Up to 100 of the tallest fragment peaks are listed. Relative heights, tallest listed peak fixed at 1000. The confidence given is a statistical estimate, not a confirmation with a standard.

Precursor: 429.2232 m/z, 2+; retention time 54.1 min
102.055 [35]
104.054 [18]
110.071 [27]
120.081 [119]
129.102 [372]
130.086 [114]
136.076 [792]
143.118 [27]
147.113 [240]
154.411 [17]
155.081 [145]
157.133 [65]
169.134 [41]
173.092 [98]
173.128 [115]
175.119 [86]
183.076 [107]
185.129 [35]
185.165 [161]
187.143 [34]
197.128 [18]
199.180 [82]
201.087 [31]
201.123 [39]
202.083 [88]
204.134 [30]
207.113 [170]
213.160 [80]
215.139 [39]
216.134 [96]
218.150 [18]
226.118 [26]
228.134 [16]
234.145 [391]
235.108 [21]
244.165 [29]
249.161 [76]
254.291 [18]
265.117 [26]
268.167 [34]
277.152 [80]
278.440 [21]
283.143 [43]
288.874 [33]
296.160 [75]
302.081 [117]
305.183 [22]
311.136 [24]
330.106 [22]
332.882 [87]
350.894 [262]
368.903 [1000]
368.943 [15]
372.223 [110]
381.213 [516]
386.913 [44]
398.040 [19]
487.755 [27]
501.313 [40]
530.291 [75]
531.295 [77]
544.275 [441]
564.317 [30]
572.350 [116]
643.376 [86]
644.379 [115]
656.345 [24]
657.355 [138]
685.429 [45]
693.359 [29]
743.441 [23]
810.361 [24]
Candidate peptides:
* EALYFSK (confidence 0.99)
Mods: none
Mass error: -1.4 ppm
Intensity explained: 52%
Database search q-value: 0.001
Source protein: 6-phosphogluconate dehydrogenase, decarboxylating (BSQ49_07235, A0A3Q8CDJ1)
Location: 326-332
Measured neutral mass: 856.432 Da
Residues whose order the peaks leave open: E1-A2
Marked peaks: y1 at 147.113; y2 at 234.145; y3 at 381.213; y4 at 544.275; y5 at 657.355; b2 at 201.087; y1-H2O at 129.102; y1-NH3 at 130.086; y2-H2O at 216.134; b2-H2O at 183.076; b3-H2O at 296.160; a1 at 102.055; a2 at 173.092; int(AL-CO) at 157.133; int(AL) at 185.129; int(FS-CO) at 207.113; int(FS) at 235.108; int(LY-CO) at 249.161; int(LY) at 277.152; Imm-F at 120.081; Imm-Y at 136.076

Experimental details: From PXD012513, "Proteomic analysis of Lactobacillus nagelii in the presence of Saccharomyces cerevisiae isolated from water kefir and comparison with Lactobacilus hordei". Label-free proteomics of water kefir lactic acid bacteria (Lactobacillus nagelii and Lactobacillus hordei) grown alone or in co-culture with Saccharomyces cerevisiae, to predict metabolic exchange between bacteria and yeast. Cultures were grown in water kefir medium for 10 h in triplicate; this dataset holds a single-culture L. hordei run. Enzyme: trypsin. MS/MS on Q Exactive HF, fragmentation by HCD.